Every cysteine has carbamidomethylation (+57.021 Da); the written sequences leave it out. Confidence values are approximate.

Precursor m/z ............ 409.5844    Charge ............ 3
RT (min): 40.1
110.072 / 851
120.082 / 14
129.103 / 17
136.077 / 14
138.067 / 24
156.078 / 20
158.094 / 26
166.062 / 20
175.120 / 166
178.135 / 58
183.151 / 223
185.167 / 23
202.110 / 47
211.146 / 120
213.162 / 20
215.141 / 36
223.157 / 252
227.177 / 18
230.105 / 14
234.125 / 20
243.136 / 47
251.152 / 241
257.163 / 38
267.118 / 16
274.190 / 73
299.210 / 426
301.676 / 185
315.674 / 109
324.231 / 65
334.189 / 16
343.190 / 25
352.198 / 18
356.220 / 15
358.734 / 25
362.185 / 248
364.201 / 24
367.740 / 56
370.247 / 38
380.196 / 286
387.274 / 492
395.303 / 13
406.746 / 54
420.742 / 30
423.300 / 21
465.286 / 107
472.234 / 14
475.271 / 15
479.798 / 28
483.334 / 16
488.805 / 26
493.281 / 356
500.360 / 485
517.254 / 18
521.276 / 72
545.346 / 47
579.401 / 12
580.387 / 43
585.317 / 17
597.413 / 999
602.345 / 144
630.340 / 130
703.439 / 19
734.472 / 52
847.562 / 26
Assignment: HIELHPLLVR - high, 99%
Elemental formula: C57H95N17O13; Calculated mass: 1225.7295 Da; Intensity explained: 90%; From protein: Deoxynucleoside triphosphate triphosphohydrolase SAMHD1 (SAMHD1, Q9Y3Z3); Position in protein: 125-134; Measured neutral mass: 1225.731 Da
Ions assigned: imm. H = 110.072 | y1-17 = 158.094 | y1 = 175.120 | int(PL-28) = 183.151 | int(LV-28) = 185.167 | int(PL) = 211.146 | int(LV) = 213.162 | int(IE-28) = 215.141 | a2 = 223.157 | int(LL) = 227.177 | int(IE) = 243.136 | b2 = 251.152 | y2-17 = 257.163 | y2 = 274.190 | y5^2 = 299.210 | b5^2 = 315.674 | int(PLL) = 324.231 | a3 = 352.198 | int(IEL) = 356.220 | b3-18 = 362.185 | b6^2 = 364.201 | y6^2 = 367.740 | y3-17 = 370.247 | b3 = 380.196 | y3 = 387.274 | b7^2 = 420.742 | int(PLLV) = 423.300 | a4 = 465.286 | b4-18 = 475.271 | y8-18^2 = 479.798 | y4-17 = 483.334 | y8^2 = 488.805 | b4 = 493.281 | y4 = 500.360 | y9^2 = 545.346 | y5-17 = 580.387 | y5 = 597.413 | a5 = 602.345 | b5 = 630.340 | y6 = 734.472 | y7 = 847.562

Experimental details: Biological source: Homo sapiens. Fragmentation was done with HCD.